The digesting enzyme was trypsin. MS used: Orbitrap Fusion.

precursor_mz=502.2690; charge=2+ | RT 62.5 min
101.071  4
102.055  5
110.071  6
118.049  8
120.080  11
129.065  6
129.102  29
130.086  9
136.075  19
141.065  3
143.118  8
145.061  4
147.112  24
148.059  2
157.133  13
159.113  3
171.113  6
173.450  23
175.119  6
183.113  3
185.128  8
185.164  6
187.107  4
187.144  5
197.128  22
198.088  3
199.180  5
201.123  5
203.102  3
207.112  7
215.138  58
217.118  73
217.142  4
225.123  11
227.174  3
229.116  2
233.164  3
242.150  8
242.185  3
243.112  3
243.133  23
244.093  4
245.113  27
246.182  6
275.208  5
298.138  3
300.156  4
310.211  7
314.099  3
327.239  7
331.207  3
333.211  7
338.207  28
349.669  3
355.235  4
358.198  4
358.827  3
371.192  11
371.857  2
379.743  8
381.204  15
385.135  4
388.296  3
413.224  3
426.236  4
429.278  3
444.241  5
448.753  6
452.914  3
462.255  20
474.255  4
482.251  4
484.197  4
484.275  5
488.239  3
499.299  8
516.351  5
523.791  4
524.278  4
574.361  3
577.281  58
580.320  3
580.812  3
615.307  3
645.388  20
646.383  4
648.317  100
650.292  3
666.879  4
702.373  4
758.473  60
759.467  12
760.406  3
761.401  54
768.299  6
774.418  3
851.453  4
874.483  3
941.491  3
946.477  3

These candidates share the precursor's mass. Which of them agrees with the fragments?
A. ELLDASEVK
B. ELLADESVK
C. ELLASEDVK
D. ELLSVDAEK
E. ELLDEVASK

ELLADESVK, labeled B. A count of matched b and y ions gives 8 for A, 10 for B, 8 for C, 6 for D and 6 for E.

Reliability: very high
Annotation:
a1 102.06
y1-18 129.10
y1-17 130.09
y1 147.11
internal LA-28 157.13
internal SV-28 159.11
internal LA 185.13
internal SV 187.11
internal LL-28 199.18
a2 215.14
b2-18 225.12
internal LL 227.17
b2 243.13
y2 246.18
internal LAD 300.16
y3 333.21
b3-18 338.21
y7^2 381.20
y4-18 444.24
y4 462.26
y5 577.28
y6 648.32
y7 761.40
y8 874.48